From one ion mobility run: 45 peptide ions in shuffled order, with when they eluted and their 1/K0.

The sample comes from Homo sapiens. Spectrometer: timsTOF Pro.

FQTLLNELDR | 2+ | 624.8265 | 67.1 min | 0.939
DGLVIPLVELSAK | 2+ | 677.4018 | 91.8 min | 0.977
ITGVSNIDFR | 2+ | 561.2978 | 50.0 min | 0.898
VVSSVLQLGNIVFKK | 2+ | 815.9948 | 76.8 min | 1.151
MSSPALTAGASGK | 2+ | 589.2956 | 30.9 min | 0.901
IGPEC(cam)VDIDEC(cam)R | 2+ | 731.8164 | 46.4 min | 0.992
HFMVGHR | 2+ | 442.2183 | 3.6 min | 0.783
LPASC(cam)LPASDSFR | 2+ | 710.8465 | 50.8 min | 0.980
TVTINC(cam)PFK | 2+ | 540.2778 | 44.7 min | 0.855
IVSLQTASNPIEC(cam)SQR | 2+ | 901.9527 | 51.5 min | 1.097
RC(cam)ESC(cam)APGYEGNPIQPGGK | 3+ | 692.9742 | 32.8 min | 0.947
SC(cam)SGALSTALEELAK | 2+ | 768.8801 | 73.4 min | 1.036
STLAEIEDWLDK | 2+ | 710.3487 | 86.6 min | 0.987
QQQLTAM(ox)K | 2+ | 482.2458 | 8.9 min | 0.820
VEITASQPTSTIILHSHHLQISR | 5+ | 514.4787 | 51.7 min | 0.838
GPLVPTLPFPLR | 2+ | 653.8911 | 90.2 min | 0.927
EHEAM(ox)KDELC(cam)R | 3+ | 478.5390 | 8.2 min | 0.763
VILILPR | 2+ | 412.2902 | 60.1 min | 0.792
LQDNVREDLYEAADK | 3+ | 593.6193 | 44.6 min | 0.834
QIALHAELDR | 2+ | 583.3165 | 36.2 min | 0.930
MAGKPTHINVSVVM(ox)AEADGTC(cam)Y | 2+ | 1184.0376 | 52.2 min | 1.288
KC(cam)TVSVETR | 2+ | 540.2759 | 13.9 min | 0.874
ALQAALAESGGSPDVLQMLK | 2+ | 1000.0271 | 82.6 min | 1.175
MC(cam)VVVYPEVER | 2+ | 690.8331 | 56.2 min | 0.964
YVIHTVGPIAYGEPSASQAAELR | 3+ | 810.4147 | 61.7 min | 0.975
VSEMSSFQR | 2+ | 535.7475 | 30.2 min | 0.852
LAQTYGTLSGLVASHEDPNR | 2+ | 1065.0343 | 56.1 min | 1.319
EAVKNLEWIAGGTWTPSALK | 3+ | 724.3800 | 76.2 min | 0.858
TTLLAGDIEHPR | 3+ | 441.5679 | 40.9 min | 0.768
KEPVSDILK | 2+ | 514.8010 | 32.4 min | 0.866
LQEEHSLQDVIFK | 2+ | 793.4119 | 55.5 min | 1.077
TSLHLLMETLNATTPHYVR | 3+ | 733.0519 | 72.1 min | 1.018
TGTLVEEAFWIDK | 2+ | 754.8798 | 79.2 min | 0.982
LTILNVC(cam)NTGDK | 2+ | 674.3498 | 51.8 min | 0.972
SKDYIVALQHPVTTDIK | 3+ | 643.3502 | 50.0 min | 0.940
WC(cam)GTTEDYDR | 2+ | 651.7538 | 30.6 min | 0.945
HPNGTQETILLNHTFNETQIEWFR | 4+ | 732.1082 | 77.0 min | 0.974
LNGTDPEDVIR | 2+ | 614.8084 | 43.9 min | 0.911
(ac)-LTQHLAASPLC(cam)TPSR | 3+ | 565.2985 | 49.2 min | 0.846
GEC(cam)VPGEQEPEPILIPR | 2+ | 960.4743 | 63.6 min | 1.125
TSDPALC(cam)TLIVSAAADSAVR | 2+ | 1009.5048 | 83.2 min | 1.190
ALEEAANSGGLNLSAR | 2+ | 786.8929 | 46.7 min | 1.034
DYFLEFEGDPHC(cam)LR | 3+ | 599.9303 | 69.0 min | 0.915
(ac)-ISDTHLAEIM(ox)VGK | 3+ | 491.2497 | 29.5 min | 0.780
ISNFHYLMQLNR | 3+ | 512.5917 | 56.1 min | 0.783